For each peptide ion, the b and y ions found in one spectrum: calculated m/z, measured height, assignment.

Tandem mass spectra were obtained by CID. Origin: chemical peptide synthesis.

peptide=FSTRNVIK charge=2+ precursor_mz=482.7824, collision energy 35
147.113 -> 121 = y1
235.108 -> 22 = b2
237.158 -> 1 = y4++
260.197 -> 93 = y2
315.208 -> 2 = y5++
336.155 -> 10 = b3
353.188 -> 94 = b6++
359.265 -> 14 = y3
365.732 -> 44 = y6++
409.248 -> 117 = y7++
409.730 -> 117 = b7++
492.257 -> 29 = b4
606.299 -> 41 = b5
629.409 -> 18 = y5
705.368 -> 547 = b6
730.457 -> 67 = y6
817.489 -> 54 = y7
818.452 -> 999 = b7

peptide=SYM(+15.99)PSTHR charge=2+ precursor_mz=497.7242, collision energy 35
175.119 -> 69 = y1
250.632 -> 7 = y4++
251.103 -> 55 = b2
299.159 -> 27 = y5++
312.178 -> 67 = y2
372.677 -> 567 = y6++
398.138 -> 153 = b3
410.668 -> 42 = b7++
413.226 -> 63 = y3
454.208 -> 104 = y7++
500.258 -> 5 = y4
582.223 -> 12 = b5
597.310 -> 999 = y5
683.271 -> 13 = b6
744.346 -> 139 = y6
820.329 -> 44 = b7
907.409 -> 4 = y7

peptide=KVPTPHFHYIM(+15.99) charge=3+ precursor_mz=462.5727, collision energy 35
166.053 -> 270 = y1
228.171 -> 56 = b2
262.166 -> 3 = b5++
279.137 -> 101 = y2
290.133 -> 2 = y4++
325.223 -> 5 = b3
363.668 -> 4 = y5++
404.229 -> 13 = b7++
426.271 -> 31 = b4
432.197 -> 27 = y6++
442.201 -> 132 = y3
472.759 -> 58 = b8++
480.723 -> 145 = y7++
523.324 -> 19 = b5
531.247 -> 21 = y8++
554.290 -> 327 = b9++
579.774 -> 765 = y9++
610.832 -> 999 = b10++
629.308 -> 433 = y10++
660.383 -> 7 = b6
726.328 -> 62 = y5
807.451 -> 8 = b7
863.387 -> 11 = y6
944.510 -> 4 = b8
960.440 -> 46 = y7
1061.487 -> 4 = y8
1107.573 -> 3 = b9

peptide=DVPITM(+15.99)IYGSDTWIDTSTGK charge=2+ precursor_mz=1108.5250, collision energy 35
312.155 -> 2 = b3
392.214 -> 7 = y4
425.239 -> 7 = b4
493.262 -> 25 = y5
526.287 -> 7 = b5
562.267 -> 5 = y10++
608.289 -> 61 = y6
634.294 -> 1 = y12++
673.323 -> 13 = b6
721.373 -> 59 = y7
772.367 -> 10 = y14++
786.407 -> 47 = b7
896.409 -> 42 = y16++
907.452 -> 39 = y8
949.470 -> 62 = b8
952.951 -> 12 = y17++
1001.477 -> 999 = y18++
1006.491 -> 37 = b9
1008.500 -> 48 = y9
1093.523 -> 38 = b10
1123.527 -> 43 = y10
1208.550 -> 18 = b11
1210.559 -> 65 = y11
1267.580 -> 172 = y12
1309.598 -> 15 = b12
1430.643 -> 137 = y13
1495.677 -> 40 = b13
1543.728 -> 30 = y14
1608.761 -> 44 = b14
1690.763 -> 18 = y15
1723.788 -> 10 = b15
1791.811 -> 25 = y16
1824.836 -> 12 = b16
1904.895 -> 1 = y17
1911.868 -> 9 = b17

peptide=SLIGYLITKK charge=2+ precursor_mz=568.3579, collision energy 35
201.123 -> 160 = b2
275.208 -> 25 = y2
314.207 -> 36 = b3
371.229 -> 27 = b4
376.255 -> 92 = y3
383.247 -> 23 = y6++
411.758 -> 69 = y7++
468.300 -> 999 = y8++
489.340 -> 166 = y4
495.305 -> 7 = b9++
524.842 -> 89 = y9++
534.292 -> 33 = b5
602.424 -> 146 = y5
647.376 -> 40 = b6
760.460 -> 30 = b7
765.487 -> 150 = y6
822.508 -> 776 = y7
861.508 -> 20 = b8
935.592 -> 390 = y8
989.603 -> 20 = b9
1048.677 -> 2 = y9

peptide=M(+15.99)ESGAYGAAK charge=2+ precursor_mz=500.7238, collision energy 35
147.113 -> 21 = y1
218.150 -> 68 = y2
255.140 -> 14 = y5++
277.085 -> 286 = b2
289.187 -> 39 = y3
319.169 -> 7 = y7++
346.208 -> 211 = y4
364.117 -> 129 = b3
421.139 -> 61 = b4
427.206 -> 73 = y9++
492.176 -> 999 = b5
509.272 -> 124 = y5
580.309 -> 64 = y6
637.330 -> 360 = y7
655.239 -> 43 = b6
712.261 -> 138 = b7
724.362 -> 786 = y8
783.298 -> 120 = b8
853.405 -> 76 = y9
854.335 -> 95 = b9

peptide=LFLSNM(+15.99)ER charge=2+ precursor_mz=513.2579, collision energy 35
175.119 -> 15 = y1
261.160 -> 440 = b2
283.124 -> 2 = y4++
304.162 -> 42 = y2
326.640 -> 1 = y5++
374.244 -> 152 = b3
383.182 -> 258 = y6++
451.197 -> 33 = y3
456.716 -> 116 = y7++
461.276 -> 45 = b4
565.240 -> 114 = y4
575.319 -> 14 = b5
652.272 -> 527 = y5
722.354 -> 14 = b6
765.356 -> 999 = y6
851.397 -> 13 = b7
912.424 -> 34 = y7

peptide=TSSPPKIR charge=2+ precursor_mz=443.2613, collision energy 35
175.119 -> 25 = y1
189.087 -> 51 = b2
257.179 -> 27 = y4++
276.119 -> 8 = b3
288.203 -> 20 = y2
299.663 -> 1 = b6++
305.705 -> 999 = y5++
349.221 -> 830 = y6++
356.205 -> 6 = b7++
373.172 -> 8 = b4
392.737 -> 121 = y7++
416.298 -> 55 = y3
470.225 -> 3 = b5
513.351 -> 200 = y4
598.320 -> 5 = b6
610.404 -> 495 = y5
697.436 -> 221 = y6
711.404 -> 23 = b7
784.468 -> 13 = y7

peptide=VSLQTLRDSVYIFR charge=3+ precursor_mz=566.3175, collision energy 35
175.119 -> 7 = y1
187.108 -> 43 = b2
218.139 -> 1 = y3++
299.671 -> 95 = y4++
300.192 -> 95 = b3
322.187 -> 99 = y2
349.205 -> 19 = y5++
392.721 -> 7 = y6++
399.745 -> 42 = b7++
428.250 -> 29 = b4
435.271 -> 200 = y3
450.235 -> 9 = y7++
457.259 -> 56 = b8++
500.775 -> 147 = b9++
528.285 -> 117 = y8++
529.298 -> 27 = b5
550.309 -> 247 = b10++
584.827 -> 104 = y9++
598.335 -> 999 = y4
631.841 -> 118 = b11++
635.351 -> 179 = y10++
642.382 -> 13 = b6
688.383 -> 25 = b12++
697.403 -> 103 = y5
699.380 -> 409 = y11++
755.922 -> 779 = y12++
761.917 -> 34 = b13++
784.435 -> 27 = y6
798.483 -> 14 = b7
799.438 -> 480 = y13++
899.462 -> 47 = y7
913.510 -> 14 = b8
1000.542 -> 78 = b9
1055.563 -> 1 = y8
1099.611 -> 64 = b10
1168.647 -> 1 = y9
1262.674 -> 6 = b11

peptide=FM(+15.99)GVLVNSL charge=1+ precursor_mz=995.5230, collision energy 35
295.111 -> 32 = b2
333.177 -> 30 = y3
352.133 -> 47 = b3
432.245 -> 21 = y4
451.201 -> 143 = b4
545.329 -> 195 = y5
564.285 -> 417 = b5
644.398 -> 30 = y6
663.353 -> 999 = b6
701.419 -> 149 = y7
777.396 -> 439 = b7
848.455 -> 29 = y8
864.428 -> 365 = b8